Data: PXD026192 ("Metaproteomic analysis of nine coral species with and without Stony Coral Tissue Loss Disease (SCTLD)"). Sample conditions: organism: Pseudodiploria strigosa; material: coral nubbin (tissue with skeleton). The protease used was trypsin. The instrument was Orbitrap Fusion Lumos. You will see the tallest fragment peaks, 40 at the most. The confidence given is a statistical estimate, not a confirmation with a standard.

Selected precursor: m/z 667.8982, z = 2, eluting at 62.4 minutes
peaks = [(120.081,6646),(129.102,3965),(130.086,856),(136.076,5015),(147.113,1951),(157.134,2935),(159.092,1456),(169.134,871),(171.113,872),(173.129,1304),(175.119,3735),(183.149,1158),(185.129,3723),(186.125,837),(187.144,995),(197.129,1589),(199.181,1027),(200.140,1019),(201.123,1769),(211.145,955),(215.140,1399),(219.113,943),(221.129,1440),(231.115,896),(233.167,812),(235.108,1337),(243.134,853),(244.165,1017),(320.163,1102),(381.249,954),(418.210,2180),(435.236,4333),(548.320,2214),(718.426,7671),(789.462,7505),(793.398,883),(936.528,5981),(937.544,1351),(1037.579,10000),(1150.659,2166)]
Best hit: ALITFAGLIPYR (99%)
Mods: none
Formula: C65H103N15O15
Bonds covered: 8 of 11
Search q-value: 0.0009
Order not fixed by the main ion series: A1-L2, G7-L8, P10-Y11
Annotation:
y1 175.119
y3 435.236
y4 548.320
y6 718.426
y7 789.462
y8 936.528
y9 1037.579
y10 1150.659
b2 185.129
y3-NH3 418.210
b4-H2O 381.249
a2 157.134
internal-GL 171.113
internal-IP-CO 183.149
internal-IT-CO 187.144
internal-IT-H2O 197.129
internal-IP 211.145
internal-IT 215.140
internal-FA 219.113
internal-TFA 320.163
immonium F 120.081
immonium Y 136.076